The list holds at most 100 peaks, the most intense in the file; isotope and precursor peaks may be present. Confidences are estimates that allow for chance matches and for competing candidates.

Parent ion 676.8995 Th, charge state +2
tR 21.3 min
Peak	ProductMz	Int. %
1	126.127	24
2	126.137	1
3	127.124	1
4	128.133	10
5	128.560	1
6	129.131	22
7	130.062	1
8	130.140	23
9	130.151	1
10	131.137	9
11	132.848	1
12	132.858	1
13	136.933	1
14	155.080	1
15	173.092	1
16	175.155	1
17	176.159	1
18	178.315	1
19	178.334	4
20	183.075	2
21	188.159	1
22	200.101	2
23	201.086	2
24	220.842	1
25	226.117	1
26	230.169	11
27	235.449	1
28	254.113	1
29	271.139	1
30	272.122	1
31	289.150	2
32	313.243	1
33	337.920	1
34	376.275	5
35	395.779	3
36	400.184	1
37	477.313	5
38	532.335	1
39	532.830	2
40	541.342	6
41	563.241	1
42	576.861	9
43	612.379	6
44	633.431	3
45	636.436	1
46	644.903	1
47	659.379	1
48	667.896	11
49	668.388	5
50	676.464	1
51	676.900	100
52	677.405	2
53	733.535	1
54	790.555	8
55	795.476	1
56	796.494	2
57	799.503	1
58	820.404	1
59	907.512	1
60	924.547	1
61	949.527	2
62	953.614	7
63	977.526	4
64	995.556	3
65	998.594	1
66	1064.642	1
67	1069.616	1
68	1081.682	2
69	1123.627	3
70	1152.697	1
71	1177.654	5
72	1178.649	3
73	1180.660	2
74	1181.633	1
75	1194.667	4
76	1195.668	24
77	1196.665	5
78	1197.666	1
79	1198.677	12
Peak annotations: y1 +K(+229.16) at 376.275, y2 +K(+229.16) at 733.535, y3 +G at 790.555, y4 +Y at 953.614, y4^2+ at 477.313, y5 +Q at 1081.682, y5^2+ at 541.342, y6 +A at 1152.697, y6^2+ at 576.861, y7^2+ +A at 612.379, b2 +EA at 201.086, b3 +A at 272.122, b4 +Q at 400.184, b5 +Y at 563.241, b7 +GK(+229.16) at 977.526, y5-NH3 at 1064.642, y5-NH3^2+ at 532.830, b2-H2O at 183.075, b3-H2O at 254.113, a2 at 173.092, a7 at 949.527, precursor-H2O^2+ at 667.896, precursor-NH3^2+ at 668.388, precursor^2+ at 676.900, internal-AQ at 200.101, internal-AAQ at 271.139, intact tag at 230.169, reporter ion at 126.127, reporter ion at 127.124, reporter ion at 128.133, reporter ion at 129.131, reporter ion at 130.140, reporter ion at 131.137, precursor^2+ isotope at 677.405
Best hit: EAAQYGK(+229.16)K(+229.16)
ID confidence: 99%
Next best: none close
Mods: a TMT 6/10/11-plex tag on K7 and a TMT 6/10/11-plex tag on K8
Chemical formula: C55[13C]8H103N13[15N]2O17
Monoisotopic mass: 1351.7865 Da
Precursor error: -1.5 ppm
Backbone bonds with an ion: 7 of 7
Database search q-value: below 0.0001
Taxon: Homo sapiens
Residues the ladder does not order: none

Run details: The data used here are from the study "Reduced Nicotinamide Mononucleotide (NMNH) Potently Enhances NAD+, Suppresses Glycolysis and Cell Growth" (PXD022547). The sample originates from Homo sapiens. Recorded for this sample: material: cultured cells. Peptides were generated by digestion with trypsin. Which instrument and fragmentation? Orbitrap Fusion Lumos and HCD.